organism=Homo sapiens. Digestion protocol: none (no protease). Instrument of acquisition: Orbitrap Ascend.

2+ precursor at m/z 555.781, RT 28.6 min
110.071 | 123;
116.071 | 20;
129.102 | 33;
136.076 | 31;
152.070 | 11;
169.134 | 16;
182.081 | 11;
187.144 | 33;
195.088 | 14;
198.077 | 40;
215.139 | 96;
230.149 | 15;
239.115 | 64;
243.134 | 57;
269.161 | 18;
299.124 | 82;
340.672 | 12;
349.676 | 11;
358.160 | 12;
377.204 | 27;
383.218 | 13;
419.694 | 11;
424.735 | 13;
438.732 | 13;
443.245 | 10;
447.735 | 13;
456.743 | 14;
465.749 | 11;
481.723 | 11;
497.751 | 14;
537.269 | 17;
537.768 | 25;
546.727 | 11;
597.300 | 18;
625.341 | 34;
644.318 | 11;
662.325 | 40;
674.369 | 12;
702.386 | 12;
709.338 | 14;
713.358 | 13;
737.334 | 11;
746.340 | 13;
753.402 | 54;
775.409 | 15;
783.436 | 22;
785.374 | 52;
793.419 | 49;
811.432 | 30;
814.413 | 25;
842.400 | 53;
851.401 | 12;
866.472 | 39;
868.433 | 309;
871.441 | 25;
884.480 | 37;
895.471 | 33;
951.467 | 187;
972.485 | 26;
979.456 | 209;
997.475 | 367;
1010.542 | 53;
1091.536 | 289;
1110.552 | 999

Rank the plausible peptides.
IEDQAREHI
How sure: 0.99

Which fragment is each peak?
110.07 is immonium H, 215.14 is a2, 243.13 is b2, 269.16 is y2, 358.16 is b3, 377.20 is y6^2, 481.72 is b8-NH3^2, 625.34 is y5, 713.36 is b6, 753.40 is y6, 842.40 is b7, 851.40 is y7-NH3, 868.43 is y7, 951.47 is a8, 979.46 is b8, 997.48 is y8, 1110.55 is p

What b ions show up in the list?
b2, b3, b6, b7 and b8.